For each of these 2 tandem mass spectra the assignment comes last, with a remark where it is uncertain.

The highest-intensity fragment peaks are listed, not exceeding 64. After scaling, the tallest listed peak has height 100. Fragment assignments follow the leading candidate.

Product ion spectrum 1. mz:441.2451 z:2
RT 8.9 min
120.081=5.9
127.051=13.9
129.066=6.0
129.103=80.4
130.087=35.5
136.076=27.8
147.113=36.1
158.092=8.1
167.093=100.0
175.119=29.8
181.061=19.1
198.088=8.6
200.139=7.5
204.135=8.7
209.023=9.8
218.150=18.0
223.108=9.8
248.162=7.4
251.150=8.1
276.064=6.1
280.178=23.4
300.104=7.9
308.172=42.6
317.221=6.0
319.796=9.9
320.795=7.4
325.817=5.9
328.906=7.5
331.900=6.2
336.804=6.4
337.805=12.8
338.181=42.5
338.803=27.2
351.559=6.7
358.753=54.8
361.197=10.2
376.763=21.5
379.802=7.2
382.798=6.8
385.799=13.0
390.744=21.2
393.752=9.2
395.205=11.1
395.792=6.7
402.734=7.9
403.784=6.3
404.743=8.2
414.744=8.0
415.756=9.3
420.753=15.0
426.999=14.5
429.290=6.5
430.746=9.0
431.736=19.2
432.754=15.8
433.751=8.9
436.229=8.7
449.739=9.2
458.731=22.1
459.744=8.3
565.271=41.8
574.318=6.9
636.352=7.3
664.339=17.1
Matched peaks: y1 +K = 147.113, y2 +A = 218.150, y3 +V = 317.221, y6 +AGE = 574.318, b2 +H[Carbamidomethyl]L = 308.172, b4 +AG = 436.229, b5 +E = 565.271, b6 +V = 664.339, y1-H2O = 129.103, y1-NH3 = 130.087, y2-H2O = 200.139, b3-H2O = 361.197, a1 = 167.093, a2 = 280.178
Potential peptides:
1. H[Carbamidomethyl]LAGEVAK - 0.55
2. [Carbamidomethyl]-HLAGEVAK - 0.10
3. other - 0.35

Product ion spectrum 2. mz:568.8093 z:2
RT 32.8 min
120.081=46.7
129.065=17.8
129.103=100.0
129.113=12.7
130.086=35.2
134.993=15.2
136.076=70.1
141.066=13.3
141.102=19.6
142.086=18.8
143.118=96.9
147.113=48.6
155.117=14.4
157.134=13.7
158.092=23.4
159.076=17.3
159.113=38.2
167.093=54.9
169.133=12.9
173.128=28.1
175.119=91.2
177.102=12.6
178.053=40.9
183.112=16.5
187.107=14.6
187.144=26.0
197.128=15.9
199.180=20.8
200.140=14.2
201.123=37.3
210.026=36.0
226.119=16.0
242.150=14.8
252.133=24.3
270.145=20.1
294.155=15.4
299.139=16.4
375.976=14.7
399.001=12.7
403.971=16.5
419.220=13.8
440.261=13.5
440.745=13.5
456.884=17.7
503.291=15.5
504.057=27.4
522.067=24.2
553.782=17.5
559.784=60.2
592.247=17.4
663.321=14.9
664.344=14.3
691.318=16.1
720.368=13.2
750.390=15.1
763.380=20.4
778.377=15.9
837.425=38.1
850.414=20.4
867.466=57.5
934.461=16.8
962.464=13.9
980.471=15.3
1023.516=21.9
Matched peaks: y1 +K = 147.113, y3 +H[Carbamidomethyl]V = 440.261, y5 +FY = 750.390, y6 +S = 837.425, y6 2+ = 419.220, y8 +SV = 1023.516, b2 +IS = 201.123, y1-H2O = 129.103, y1-NH3 = 130.086, b2-H2O = 183.112, a2 = 173.128, internal-SFYH[Carbamidomethyl] = 592.247, Imm-F = 120.081, Imm-Y = 136.076
Potential peptides:
1. ISVSFYH[Carbamidomethyl]VK - 0.75
2. other - 0.25

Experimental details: Cleaved with trypsin. Setup: Q Exactive HF, HCD.